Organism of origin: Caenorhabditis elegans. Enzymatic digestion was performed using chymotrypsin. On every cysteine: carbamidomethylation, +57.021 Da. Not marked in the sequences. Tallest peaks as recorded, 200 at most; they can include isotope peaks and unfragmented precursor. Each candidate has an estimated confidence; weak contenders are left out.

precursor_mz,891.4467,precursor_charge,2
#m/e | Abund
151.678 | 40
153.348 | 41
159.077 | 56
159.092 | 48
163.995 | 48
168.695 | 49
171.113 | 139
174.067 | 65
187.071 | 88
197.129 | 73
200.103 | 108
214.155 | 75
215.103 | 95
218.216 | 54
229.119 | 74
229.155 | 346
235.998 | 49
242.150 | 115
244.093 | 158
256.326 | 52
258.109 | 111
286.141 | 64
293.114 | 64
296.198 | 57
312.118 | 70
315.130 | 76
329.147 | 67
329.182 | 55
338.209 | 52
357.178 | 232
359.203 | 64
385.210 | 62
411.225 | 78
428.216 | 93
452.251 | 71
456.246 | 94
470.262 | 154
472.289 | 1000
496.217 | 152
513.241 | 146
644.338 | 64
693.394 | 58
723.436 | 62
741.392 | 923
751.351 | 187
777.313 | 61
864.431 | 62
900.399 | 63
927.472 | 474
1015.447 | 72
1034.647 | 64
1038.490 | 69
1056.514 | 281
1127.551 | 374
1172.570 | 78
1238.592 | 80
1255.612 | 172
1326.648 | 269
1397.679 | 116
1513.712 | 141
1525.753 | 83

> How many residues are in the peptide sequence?
17 residues in total.

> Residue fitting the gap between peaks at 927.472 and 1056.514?
The spacing of 129.042 matches glutamate (E), whose residue mass is 129.043.

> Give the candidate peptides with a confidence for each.
GLVDAAQAEWPGDSRPL, probability 0.99

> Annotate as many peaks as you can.
159.08 → int. DA-CO
159.09 → Imm-W
171.11 → b2
187.07 → int. DA
200.10 → int. AQ
215.10 → int. VD
229.16 → y2
258.11 → int. DAA
286.14 → int. VDA
329.15 → int. QAE
357.18 → int. VDAA
385.21 → b4
456.25 → b5
472.29 → y4
513.24 → int. PGDSR
644.34 → y6
741.39 → y7
927.47 → y8
1056.51 → y9
1127.55 → y10
1238.59 → y11-NH3
1255.61 → y11
1326.65 → y12
1397.68 → y13

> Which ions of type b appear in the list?
b2, b4 and b5.

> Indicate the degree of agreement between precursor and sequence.
The theoretical value, m/z 891.4445, yields a relative error of +2.5 ppm.

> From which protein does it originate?
NUP160 middle TPR domain-containing protein (npp-6, Q8T8M4), residues 1375 to 1391.

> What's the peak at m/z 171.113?
What appears at m/z 171.113 is b2, namely the first 2 residues (GL), charge 1+.